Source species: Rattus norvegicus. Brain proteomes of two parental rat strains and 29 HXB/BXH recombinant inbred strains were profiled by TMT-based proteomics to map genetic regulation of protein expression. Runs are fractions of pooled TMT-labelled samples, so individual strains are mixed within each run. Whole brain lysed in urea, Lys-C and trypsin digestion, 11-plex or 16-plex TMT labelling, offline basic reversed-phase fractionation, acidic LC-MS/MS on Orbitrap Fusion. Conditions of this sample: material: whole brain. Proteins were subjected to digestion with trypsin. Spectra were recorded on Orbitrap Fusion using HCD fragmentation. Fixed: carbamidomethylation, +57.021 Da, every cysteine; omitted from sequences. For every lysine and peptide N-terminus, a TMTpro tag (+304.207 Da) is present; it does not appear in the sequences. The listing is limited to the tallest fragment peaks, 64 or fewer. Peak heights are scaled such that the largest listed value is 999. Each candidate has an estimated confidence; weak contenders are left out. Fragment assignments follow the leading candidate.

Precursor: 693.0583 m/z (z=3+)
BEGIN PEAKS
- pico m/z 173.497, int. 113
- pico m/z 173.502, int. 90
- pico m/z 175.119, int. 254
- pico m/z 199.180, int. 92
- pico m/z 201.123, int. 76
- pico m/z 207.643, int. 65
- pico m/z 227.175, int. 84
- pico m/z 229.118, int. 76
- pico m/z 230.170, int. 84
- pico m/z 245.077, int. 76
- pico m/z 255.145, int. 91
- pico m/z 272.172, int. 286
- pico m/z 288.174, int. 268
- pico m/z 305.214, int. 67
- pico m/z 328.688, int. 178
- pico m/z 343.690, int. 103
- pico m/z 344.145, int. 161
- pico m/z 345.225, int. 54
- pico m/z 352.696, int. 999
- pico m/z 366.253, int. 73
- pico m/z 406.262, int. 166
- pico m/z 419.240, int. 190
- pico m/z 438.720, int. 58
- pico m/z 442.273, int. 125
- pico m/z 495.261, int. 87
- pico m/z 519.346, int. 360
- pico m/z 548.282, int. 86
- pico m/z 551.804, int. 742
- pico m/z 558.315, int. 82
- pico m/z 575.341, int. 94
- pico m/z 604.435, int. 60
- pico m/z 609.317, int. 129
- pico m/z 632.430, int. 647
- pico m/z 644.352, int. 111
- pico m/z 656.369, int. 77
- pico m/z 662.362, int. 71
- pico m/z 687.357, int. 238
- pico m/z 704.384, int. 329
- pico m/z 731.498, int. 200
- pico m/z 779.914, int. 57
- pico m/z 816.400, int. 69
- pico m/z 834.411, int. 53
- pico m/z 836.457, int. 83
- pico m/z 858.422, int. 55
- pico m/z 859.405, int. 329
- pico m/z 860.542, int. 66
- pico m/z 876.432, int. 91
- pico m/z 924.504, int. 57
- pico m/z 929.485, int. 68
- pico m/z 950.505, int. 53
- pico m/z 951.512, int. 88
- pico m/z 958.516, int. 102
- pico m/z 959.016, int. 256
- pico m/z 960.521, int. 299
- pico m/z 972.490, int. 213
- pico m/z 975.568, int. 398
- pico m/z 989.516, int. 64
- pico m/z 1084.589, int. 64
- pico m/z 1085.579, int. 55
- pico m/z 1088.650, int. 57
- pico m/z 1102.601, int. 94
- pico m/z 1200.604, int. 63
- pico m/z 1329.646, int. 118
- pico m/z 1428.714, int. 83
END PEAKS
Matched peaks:
y1 +R	175.119
y2 +P	272.172
y3 +F	419.240
y4 +R	575.341
y4++	288.174
y5 +E	704.384
y5++	352.696
y7 +GD	876.432
y7++	438.720
y8 +L	989.516
y8++	495.261
y9 +I	1102.601
y9++	551.804
y10++ +D	609.317
y13++ +LVE	779.914
y14++ +L	836.457
b1 +T	406.262
b2 +L	519.346
b3 +L	632.430
b4 +V	731.498
b5 +E	860.542
b6 +D	975.568
b7 +I	1088.650
y2-NH3	255.145
y4-NH3	558.315
y5-NH3	687.357
y5-H2O++	343.690
y7-H2O	858.422
y7-NH3	859.405
y8-NH3	972.490
y9-H2O	1084.589
y9-NH3	1085.579
y10-NH3	1200.604
y11-NH3	1329.646
y12-NH3	1428.714
a3	604.435
internal LL-CO	199.180
internal VE-CO	201.123
internal LL	227.175
internal VE	229.118
internal ED	245.077
internal VED	344.145
tag ion	305.214
Best match: TLLVEDILGDERFPR
Probability: 99%
PTMs: only the fixed ones; Monoisotopic mass: 2076.1540 Da; Error: -0.4 ppm; Intensity explained: 78%; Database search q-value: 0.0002; Species: Rattus norvegicus; Residues whose order the peaks leave open: G9-D10